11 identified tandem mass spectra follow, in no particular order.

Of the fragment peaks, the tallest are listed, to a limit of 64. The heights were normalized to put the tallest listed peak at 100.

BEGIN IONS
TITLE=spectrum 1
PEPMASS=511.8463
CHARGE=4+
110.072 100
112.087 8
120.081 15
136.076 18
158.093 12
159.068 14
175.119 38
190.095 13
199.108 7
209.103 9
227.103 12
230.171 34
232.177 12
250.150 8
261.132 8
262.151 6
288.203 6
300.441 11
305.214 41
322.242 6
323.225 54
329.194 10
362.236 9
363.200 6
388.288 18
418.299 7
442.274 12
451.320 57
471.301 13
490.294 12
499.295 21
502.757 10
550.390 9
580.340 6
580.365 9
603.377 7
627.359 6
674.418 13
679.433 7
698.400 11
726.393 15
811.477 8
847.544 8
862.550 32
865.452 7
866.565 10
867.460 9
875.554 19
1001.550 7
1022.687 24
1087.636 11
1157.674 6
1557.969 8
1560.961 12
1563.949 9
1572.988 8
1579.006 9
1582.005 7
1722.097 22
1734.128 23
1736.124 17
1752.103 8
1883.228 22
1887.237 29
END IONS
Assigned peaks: {"305.214": "cleaved tag", "451.320": "y1", "550.390": "y2", "679.433": "y3", "875.554": "y5", "1022.687": "precursor++"}
Possible identities:
1. (tmtpro)-K(tmtpro)K(tmtpro)PVEVK(tmtpro), 90%
Elemental formula: C70[13C]28H170N14[15N]8O22 | Intensity explained: 16% | Cleavages seen: 4 of 6 | From protein: FACT complex subunit SSRP1 (SSRP1, Q08945) | Neutral mass: 2043.356 Da

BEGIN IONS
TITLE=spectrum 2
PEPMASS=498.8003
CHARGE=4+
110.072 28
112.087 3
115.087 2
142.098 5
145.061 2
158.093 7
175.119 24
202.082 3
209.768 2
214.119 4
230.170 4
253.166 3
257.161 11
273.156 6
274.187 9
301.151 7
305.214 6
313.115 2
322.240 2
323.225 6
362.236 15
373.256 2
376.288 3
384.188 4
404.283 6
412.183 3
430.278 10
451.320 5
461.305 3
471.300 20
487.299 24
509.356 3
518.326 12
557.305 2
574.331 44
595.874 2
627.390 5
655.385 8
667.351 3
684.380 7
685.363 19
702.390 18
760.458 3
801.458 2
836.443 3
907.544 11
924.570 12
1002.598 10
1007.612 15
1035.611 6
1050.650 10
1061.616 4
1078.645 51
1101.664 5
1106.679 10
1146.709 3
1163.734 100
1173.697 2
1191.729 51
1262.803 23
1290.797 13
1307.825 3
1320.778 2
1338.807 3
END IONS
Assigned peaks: {"110.072": "imm. H", "112.087": "imm. R-NH3", "145.061": "internal SG", "158.093": "y1-NH3", "175.119": "y1", "202.082": "internal SGG", "214.119": "internal GGV", "257.161": "y2-NH3", "274.187": "y2", "301.151": "internal SGGV", "305.214": "cleaved tag", "373.256": "y3", "376.288": "a1", "404.283": "b1", "430.278": "y4", "461.305": "b2", "487.299": "y5", "518.326": "b3", "557.305": "y6-NH3", "574.331": "y6", "627.390": "a4", "655.385": "b4", "684.380": "y7-H2O", "685.363": "y7-NH3", "702.390": "y7", "801.458": "y8", "907.544": "b6-NH3", "924.570": "b6", "1050.650": "a8", "1061.616": "b8-NH3", "1078.645": "b8", "1163.734": "a9", "1191.729": "b9", "1262.803": "a10", "1290.797": "b10", "1320.778": "y13-NH3"}
Possible identities:
1. (tmtpro)-VGGHLRPGIVQSGGVVR, 99%
Elemental formula: C81[13C]7H151N27[15N]2O23 | Intensity explained: 78% | Cleavages seen: 14 of 16 | From protein: Basement membrane-specific heparan sulfate proteoglycan core protein (HSPG2, P98160) | Neutral mass: 1991.172 Da

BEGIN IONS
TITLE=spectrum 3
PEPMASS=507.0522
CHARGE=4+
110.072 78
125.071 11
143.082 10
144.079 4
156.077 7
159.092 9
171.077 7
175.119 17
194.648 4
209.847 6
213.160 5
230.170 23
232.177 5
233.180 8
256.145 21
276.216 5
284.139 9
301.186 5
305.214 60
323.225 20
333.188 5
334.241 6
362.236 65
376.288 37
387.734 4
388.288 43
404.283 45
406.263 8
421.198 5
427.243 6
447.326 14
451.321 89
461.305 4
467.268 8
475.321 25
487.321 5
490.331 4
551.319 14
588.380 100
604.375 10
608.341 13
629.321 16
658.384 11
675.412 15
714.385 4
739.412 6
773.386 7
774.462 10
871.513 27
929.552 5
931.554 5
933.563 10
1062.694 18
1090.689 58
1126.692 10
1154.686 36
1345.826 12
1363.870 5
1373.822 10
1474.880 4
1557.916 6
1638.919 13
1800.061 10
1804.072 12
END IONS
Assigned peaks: {"110.072": "imm. H", "159.092": "imm. W", "256.145": "internal PW-CO", "284.139": "internal PW", "305.214": "cleaved tag", "376.288": "a1", "387.734": "y3++", "404.283": "b1", "421.198": "internal PWH", "451.321": "y1", "487.321": "b2-CH4SO", "490.331": "internal GK(tmtpro)", "551.319": "b2", "588.380": "y2", "604.375": "internal GGGK(tmtpro)", "608.341": "b3", "658.384": "b5-CH4SO", "774.462": "y3", "871.513": "y4", "1090.689": "b6-CH4SO", "1126.692": "a6", "1154.686": "b6", "1373.822": "b8-CH4SO", "1474.880": "y8", "1557.916": "y9-CH4SO"}
Possible identities:
1. (tmtpro)-VM(ox)GGGK(tmtpro)PWHK(tmtpro), 99%
Elemental formula: C74[13C]21H152N18[15N]6O21S | Intensity explained: 60% | Cleavages seen: 7 of 9 | From protein: Cysteine and glycine-rich protein 3 (CSRP3, P50461) | Neutral mass: 2024.180 Da

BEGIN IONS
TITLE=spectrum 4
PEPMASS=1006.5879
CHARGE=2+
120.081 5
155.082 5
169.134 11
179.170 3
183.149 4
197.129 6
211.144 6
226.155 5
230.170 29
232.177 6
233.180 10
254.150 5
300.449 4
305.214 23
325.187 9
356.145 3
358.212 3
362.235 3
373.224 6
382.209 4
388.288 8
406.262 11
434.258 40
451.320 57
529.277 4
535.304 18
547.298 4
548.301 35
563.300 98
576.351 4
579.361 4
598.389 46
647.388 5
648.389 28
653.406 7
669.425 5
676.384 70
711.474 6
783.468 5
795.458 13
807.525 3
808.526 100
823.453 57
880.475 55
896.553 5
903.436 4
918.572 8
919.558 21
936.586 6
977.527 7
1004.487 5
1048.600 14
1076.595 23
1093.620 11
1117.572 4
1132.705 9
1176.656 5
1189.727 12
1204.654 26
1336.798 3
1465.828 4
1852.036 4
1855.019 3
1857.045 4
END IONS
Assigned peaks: {"120.081": "imm. F", "155.082": "internal GP", "169.134": "internal PV-CO", "183.149": "internal PL-CO", "197.129": "internal PV", "211.144": "internal PL", "254.150": "internal GPV", "305.214": "cleaved tag", "325.187": "internal PVQ", "358.212": "internal PLF", "382.209": "internal GPVQ", "406.262": "a1", "434.258": "b1", "451.320": "y1", "535.304": "a2", "563.300": "b2", "598.389": "y2", "648.389": "a3", "676.384": "b3", "711.474": "y3", "795.458": "a4", "808.526": "y4", "823.453": "b4", "880.475": "b5", "919.558": "y5-NH3", "936.586": "y5", "977.527": "b6", "1048.600": "a7", "1076.595": "b7", "1132.705": "y7", "1176.656": "a8", "1189.727": "y8", "1204.654": "b8", "1336.798": "y9"}
Possible identities:
1. (tmtpro)-EEIFGPVQPLFK(tmtpro), 99%
Elemental formula: C84[13C]14H152N16[15N]4O24 | Intensity explained: 80% | Cleavages seen: 11 of 11 | From protein: Aldehyde dehydrogenase X, mitochondrial (ALDH1B1, P30837) | Neutral mass: 2011.161 Da

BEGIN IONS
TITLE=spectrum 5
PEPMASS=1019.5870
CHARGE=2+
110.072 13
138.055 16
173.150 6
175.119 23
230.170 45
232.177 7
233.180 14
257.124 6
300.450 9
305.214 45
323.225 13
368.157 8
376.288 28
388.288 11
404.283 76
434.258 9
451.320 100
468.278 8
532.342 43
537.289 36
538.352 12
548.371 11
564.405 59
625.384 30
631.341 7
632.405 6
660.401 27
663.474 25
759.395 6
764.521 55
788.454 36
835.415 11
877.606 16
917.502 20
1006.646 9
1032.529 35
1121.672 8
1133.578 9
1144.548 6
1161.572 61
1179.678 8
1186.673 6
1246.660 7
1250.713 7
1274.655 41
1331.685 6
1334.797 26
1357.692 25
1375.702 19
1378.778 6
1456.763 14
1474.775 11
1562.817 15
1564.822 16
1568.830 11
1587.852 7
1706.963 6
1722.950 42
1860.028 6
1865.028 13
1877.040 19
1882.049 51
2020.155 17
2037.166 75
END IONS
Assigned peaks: {"257.124": "internal QQ", "305.214": "cleaved tag", "376.288": "a1", "404.283": "b1", "451.320": "y1", "532.342": "b2", "564.405": "y2", "632.405": "a3", "660.401": "b3", "663.474": "y3", "764.521": "y4", "788.454": "b4", "877.606": "y5", "917.502": "b5", "1006.646": "y6", "1032.529": "b6", "1121.672": "y7", "1133.578": "a7", "1144.548": "b7-NH3", "1161.572": "b7", "1246.660": "a8", "1250.713": "y8", "1274.655": "b8", "1357.692": "b9-H2O", "1375.702": "b9", "1378.778": "y9", "1456.763": "b10-H2O", "1474.775": "b10", "1587.852": "b11"}
Possible identities:
1. (tmtpro)-VQQQEDEITVLK(tmtpro), 99%
Elemental formula: C77[13C]14H154N18[15N]4O29 | Intensity explained: 57% | Cleavages seen: 11 of 11 | From protein: Echinoderm microtubule-associated protein-like 4 (EML4, Q9HC35) | Neutral mass: 2037.159 Da

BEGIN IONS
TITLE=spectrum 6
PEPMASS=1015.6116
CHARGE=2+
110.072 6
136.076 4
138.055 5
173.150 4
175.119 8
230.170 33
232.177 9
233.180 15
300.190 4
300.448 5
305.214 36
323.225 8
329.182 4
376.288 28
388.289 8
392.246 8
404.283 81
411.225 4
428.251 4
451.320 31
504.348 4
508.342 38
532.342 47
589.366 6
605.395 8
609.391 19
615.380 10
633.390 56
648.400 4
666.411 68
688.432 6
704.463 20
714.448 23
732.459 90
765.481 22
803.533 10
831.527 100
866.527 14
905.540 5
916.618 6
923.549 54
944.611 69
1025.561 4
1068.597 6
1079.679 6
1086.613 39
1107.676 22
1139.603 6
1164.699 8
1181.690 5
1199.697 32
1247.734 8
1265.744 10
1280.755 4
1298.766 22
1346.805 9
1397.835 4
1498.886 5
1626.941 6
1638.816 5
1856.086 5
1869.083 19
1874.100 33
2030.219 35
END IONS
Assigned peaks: {"136.076": "imm. Y", "300.190": "internal TVV", "305.214": "cleaved tag", "329.182": "internal QTV", "376.288": "a1", "404.283": "b1", "428.251": "internal QTVV", "451.320": "y1", "504.348": "a2", "508.342": "y2", "532.342": "b2", "605.395": "a3", "609.391": "y3", "615.380": "b3-H2O", "633.390": "b3", "648.400": "y4-H2O", "666.411": "y4", "704.463": "a4", "714.448": "b4-H2O", "732.459": "b4", "765.481": "y5", "803.533": "a5", "831.527": "b5", "866.527": "y6", "905.540": "y7-H2O", "916.618": "a6", "923.549": "y7", "944.611": "b6", "1068.597": "y8-H2O", "1079.679": "a7", "1086.613": "y8", "1107.676": "b7", "1164.699": "b8", "1181.690": "y9-H2O", "1199.697": "y9", "1247.734": "b9-H2O", "1265.744": "b9", "1280.755": "y10-H2O", "1298.766": "y10", "1346.805": "b10-H2O", "1397.835": "y11", "1498.886": "y12", "1626.941": "y13", "2030.219": "precursor"}
Possible identities:
1. (tmtpro)-VQTVVLYGTVGTGK(tmtpro), 99%
Elemental formula: C80[13C]14H158N18[15N]4O26 | Intensity explained: 85% | Cleavages seen: 13 of 13 | From protein: NLR family member X1 (NLRX1, Q86UT6) | Neutral mass: 2029.209 Da

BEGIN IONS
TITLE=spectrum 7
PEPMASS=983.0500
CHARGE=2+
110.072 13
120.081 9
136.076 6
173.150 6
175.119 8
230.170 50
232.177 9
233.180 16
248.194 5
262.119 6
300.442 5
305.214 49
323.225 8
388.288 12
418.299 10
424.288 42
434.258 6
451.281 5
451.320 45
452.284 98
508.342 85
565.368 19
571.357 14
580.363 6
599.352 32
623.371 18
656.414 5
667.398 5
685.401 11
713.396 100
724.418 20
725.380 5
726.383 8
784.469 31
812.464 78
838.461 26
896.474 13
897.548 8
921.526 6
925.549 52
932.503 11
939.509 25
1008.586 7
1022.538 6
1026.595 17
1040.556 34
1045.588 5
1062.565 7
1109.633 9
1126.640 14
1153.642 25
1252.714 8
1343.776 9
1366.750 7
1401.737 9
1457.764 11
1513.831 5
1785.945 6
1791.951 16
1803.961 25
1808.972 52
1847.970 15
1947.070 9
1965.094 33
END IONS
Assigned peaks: {"120.081": "imm. F", "262.119": "internal FN", "305.214": "cleaved tag", "424.288": "a1", "451.320": "y1", "452.284": "b1", "508.342": "y2", "571.357": "a2", "599.352": "b2", "623.371": "y3", "685.401": "a3", "713.396": "b3", "724.418": "y4", "784.469": "a4", "812.464": "b4", "838.461": "y5", "897.548": "a5", "925.549": "b5", "939.509": "y6", "1008.586": "b6-H2O", "1022.538": "y7-H2O", "1026.595": "b6", "1040.556": "y7", "1109.633": "b7-H2O", "1153.642": "y8", "1252.714": "y9", "1366.750": "y10", "1457.764": "b10", "1513.831": "y11", "1965.094": "precursor"}
Possible identities:
1. (tmtpro)-FFNVLTTNTDGK(tmtpro), 99%
Elemental formula: C77[13C]14H143N17[15N]4O26 | Intensity explained: 69% | Cleavages seen: 11 of 11 | From protein: Gamma-glutamyl hydrolase (GGH, Q92820) | Neutral mass: 1964.085 Da

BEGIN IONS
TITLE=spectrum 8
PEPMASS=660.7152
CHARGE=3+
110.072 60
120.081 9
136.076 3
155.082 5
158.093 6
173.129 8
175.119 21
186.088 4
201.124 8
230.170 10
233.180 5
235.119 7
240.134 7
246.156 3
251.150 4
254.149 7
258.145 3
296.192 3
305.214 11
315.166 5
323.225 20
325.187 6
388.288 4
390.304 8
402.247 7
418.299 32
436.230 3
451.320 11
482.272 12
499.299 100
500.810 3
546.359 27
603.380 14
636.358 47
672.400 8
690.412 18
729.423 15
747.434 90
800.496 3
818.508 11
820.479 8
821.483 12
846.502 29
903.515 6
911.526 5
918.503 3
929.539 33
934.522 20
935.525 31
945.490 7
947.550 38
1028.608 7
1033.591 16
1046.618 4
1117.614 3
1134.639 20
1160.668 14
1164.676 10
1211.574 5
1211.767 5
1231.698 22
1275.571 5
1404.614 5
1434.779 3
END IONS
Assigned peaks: {"110.072": "imm. H", "155.082": "internal PG", "158.093": "y1-NH3", "173.129": "internal VT-CO", "175.119": "y1", "186.088": "internal QG", "201.124": "internal VT", "235.119": "internal HP", "240.134": "internal GVT-H2O", "246.156": "y2", "251.150": "internal LH", "254.149": "internal PGV", "258.145": "internal GVT", "305.214": "cleaved tag", "315.166": "internal TVN", "325.187": "internal PGVA", "390.304": "a1", "402.247": "y4", "418.299": "b1", "436.230": "internal NALH", "482.272": "y5-NH3", "499.299": "y5", "546.359": "b2", "603.380": "b3", "636.358": "y6", "672.400": "b4-H2O", "690.412": "b4", "729.423": "b5-H2O", "747.434": "b5", "818.508": "a6", "820.479": "y8", "846.502": "b6", "903.515": "b16++", "929.539": "b7-H2O", "934.522": "y9", "947.550": "b7", "1028.608": "b8-H2O", "1033.591": "y10", "1046.618": "b8", "1117.614": "y11-NH3", "1134.639": "y11", "1160.668": "b9", "1231.698": "b10", "1434.779": "y15"}
Possible identities:
1. (tmtpro)-LQGSGVTVNALHPGVAR, 99%
Elemental formula: C80[13C]7H147N25[15N]2O25 | Intensity explained: 83% | Cleavages seen: 15 of 16 | From protein: Retinol dehydrogenase 13 (RDH13, Q8NBN7) | Neutral mass: 1979.124 Da

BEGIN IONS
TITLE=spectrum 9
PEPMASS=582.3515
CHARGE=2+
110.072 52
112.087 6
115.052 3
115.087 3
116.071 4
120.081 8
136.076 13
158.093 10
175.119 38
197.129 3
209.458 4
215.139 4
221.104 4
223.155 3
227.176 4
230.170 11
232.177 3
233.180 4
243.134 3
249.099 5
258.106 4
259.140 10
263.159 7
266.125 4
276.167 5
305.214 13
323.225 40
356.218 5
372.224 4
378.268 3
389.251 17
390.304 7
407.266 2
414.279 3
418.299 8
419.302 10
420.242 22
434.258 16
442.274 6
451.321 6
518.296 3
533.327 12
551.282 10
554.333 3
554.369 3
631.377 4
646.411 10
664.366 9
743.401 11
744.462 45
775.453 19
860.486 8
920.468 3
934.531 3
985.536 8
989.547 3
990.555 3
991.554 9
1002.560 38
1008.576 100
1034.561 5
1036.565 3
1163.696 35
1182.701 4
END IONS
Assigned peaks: {"112.087": "imm. R-NH3", "158.093": "y1-NH3", "175.119": "y1", "259.140": "y2-NH3", "276.167": "y2", "305.214": "cleaved tag", "356.218": "internal LLE", "372.224": "y3-NH3", "389.251": "y3", "420.242": "b1", "518.296": "y4", "533.327": "b2", "631.377": "y5", "646.411": "b3", "744.462": "y6", "775.453": "b4", "1163.696": "precursor"}
Possible identities:
1. (tmtpro)-DLLELTR, 98%
Elemental formula: C45[13C]7H91N11[15N]2O16 | Intensity explained: 35% | Cleavages seen: 6 of 6 | From protein: Neutrophil cytosol factor 4 (NCF4, Q15080) | Neutral mass: 1162.688 Da

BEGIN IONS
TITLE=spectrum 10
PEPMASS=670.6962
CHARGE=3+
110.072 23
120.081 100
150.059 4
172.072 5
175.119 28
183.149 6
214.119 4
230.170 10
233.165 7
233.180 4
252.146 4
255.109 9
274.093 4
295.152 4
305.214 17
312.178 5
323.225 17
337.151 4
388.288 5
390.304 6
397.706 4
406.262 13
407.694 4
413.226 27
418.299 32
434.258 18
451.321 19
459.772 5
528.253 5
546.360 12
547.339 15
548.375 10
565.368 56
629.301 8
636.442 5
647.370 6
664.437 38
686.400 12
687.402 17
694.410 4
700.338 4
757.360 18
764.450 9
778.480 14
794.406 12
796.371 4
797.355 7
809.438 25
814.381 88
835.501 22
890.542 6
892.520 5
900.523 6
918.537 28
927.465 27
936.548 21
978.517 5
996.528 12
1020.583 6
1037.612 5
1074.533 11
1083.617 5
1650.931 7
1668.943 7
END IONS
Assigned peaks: {"110.072": "imm. H", "120.081": "imm. F", "172.072": "internal NG", "175.119": "y1", "214.119": "internal VN", "295.152": "y2-NH3", "305.214": "cleaved tag", "312.178": "y2", "390.304": "a1", "407.694": "y8++", "413.226": "y3", "418.299": "b1", "528.253": "y4", "565.368": "b2", "629.301": "y5", "636.442": "a3", "664.437": "b3", "700.338": "y6", "757.360": "y7", "778.480": "b4", "796.371": "y8-H2O", "797.355": "y8-NH3", "814.381": "y8", "835.501": "b5", "918.537": "b6-H2O", "927.465": "y9", "936.548": "b6", "1074.533": "y10", "1083.617": "b7"}
Possible identities:
1. (tmtpro)-IFVNGTFIGGATDTHR, 99%
Elemental formula: C84[13C]7H141N23[15N]2O26 | Intensity explained: 66% | Cleavages seen: 15 of 15 | From protein: Glutaredoxin-2, mitochondrial (GLRX2, Q9NS18) | Neutral mass: 2009.067 Da

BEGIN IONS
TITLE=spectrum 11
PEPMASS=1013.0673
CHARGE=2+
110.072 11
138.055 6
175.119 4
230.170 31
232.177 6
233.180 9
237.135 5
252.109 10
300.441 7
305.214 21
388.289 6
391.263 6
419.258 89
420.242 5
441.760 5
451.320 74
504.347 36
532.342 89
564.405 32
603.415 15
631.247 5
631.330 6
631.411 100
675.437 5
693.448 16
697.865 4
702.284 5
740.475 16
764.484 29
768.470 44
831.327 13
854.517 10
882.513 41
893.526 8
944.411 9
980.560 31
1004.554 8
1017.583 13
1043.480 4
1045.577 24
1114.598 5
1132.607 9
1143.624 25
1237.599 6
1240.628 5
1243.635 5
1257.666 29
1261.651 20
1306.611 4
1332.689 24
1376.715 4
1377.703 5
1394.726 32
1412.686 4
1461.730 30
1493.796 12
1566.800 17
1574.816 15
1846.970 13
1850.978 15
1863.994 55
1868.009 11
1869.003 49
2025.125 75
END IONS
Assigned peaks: {"110.072": "imm. H", "237.135": "internal VH", "252.109": "internal HN", "305.214": "cleaved tag", "391.263": "a1", "419.258": "b1", "451.320": "y1", "504.347": "a2", "532.342": "b2", "564.405": "y2", "603.415": "a3", "631.330": "b8++", "631.411": "b3", "675.437": "y3-H2O", "693.448": "y3", "697.865": "y9++", "740.475": "a4", "764.484": "y4", "768.470": "b4", "854.517": "a5", "882.513": "b5", "893.526": "y5", "980.560": "y6", "1004.554": "precursor-NH3++", "1017.583": "a6", "1045.577": "b6", "1114.598": "b7-H2O", "1132.607": "b7", "1143.624": "y7", "1243.635": "b8-H2O", "1257.666": "y8", "1261.651": "b8", "1332.689": "b9", "1376.715": "y9-H2O", "1377.703": "y9-NH3", "1394.726": "y9", "1461.730": "b10", "1493.796": "y10", "1574.816": "b11", "2025.125": "precursor"}
Possible identities:
1. (tmtpro)-NIVHNYSEAEIK(tmtpro), 99%
Elemental formula: C78[13C]14H147N19[15N]4O27 | Intensity explained: 78% | Cleavages seen: 11 of 11 | Neutral mass: 2024.120 Da

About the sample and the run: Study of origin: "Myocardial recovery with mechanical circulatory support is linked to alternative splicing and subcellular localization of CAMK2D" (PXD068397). The sample derives from Homo sapiens. Protein digestion was performed with trypsin. The measurements were made on Q Exactive HF-X. Fragments with a clear isotope pattern were recalculated as singly charged ions.